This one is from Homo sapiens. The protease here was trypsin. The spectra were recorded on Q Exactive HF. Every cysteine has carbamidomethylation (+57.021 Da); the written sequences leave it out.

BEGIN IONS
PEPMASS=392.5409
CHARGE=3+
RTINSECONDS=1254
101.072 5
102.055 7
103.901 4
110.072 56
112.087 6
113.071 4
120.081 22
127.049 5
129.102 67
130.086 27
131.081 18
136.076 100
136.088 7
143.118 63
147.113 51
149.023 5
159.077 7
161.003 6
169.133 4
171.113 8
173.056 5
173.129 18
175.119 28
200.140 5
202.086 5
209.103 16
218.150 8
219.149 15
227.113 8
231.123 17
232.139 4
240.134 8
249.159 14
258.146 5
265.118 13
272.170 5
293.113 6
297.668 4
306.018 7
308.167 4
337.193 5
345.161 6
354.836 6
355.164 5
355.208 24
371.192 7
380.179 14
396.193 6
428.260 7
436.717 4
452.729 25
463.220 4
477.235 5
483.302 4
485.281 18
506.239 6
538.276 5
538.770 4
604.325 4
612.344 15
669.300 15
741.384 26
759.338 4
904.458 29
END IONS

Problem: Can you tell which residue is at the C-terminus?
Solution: Lysine, K.

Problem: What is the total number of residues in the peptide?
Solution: It has 10 residues.

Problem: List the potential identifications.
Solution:
1. TGIYEEKHAK: secure, 99%

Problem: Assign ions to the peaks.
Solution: 102.06 [imm(E)], 110.07 [imm(H)], 129.10 [y1-H2O], 130.09 [y1-NH3], 131.08 [a2], 136.08 [imm(Y)], 143.12 [int GI-CO], 147.11 [y1], 159.08 [b2], 171.11 [int GI], 200.14 [y2-H2O], 209.10 [int HA], 218.15 [y2], 240.13 [int EK-H2O], 258.15 [int EK], 265.12 [int YE-CO], 293.11 [int YE], 297.67 [y5-H2O 2+], 355.21 [y3], 371.19 [y6 2+], 452.73 [y7 2+], 463.22 [int GIYE], 483.30 [y4], 506.24 [b9-H2O 2+], 612.34 [y5], 741.38 [y6], 904.46 [y7]

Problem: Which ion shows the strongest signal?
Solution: m/z 136.076 corresponds to imm(Y), i.e. the immonium ion of tyrosine.

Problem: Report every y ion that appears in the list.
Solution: y1, y2, y3, y4, y5, y6 and y7.